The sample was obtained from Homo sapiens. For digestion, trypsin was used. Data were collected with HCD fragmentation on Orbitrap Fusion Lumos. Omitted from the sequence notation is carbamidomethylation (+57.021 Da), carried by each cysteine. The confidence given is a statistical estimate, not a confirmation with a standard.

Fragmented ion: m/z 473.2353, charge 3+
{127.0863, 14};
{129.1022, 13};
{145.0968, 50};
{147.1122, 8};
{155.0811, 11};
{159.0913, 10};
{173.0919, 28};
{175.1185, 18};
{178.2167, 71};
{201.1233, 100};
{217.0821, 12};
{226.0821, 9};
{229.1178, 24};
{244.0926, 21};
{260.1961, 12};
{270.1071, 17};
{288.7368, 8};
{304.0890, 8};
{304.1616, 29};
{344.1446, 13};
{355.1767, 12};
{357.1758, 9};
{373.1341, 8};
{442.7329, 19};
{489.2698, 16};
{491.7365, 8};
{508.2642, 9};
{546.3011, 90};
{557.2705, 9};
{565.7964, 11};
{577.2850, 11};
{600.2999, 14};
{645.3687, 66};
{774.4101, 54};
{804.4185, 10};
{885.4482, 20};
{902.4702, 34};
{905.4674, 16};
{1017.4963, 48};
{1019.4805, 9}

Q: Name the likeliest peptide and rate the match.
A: ATDLDQEVK[GG]ER (99%)

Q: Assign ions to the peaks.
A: a2 (145.0968), b2-18 (155.0811), b2 (173.0919), y1 (175.1185), int(DL-28) (201.1233), int(TD) (217.0821), int(DL) (229.1178), int(DQ) (244.0926), b3-18 (270.1071), y2 (304.1616), int(DLD) (344.1446), int(LDQ) (357.1758), int(DQE) (373.1341), y6-18^2+ (442.7329), y3 (546.3011), y8^2+ (565.7964), int(EVK[GG]E) (600.2999), y4 (645.3687), y5 (774.4101), y6-17 (885.4482), y6 (902.4702), y7 (1017.4963)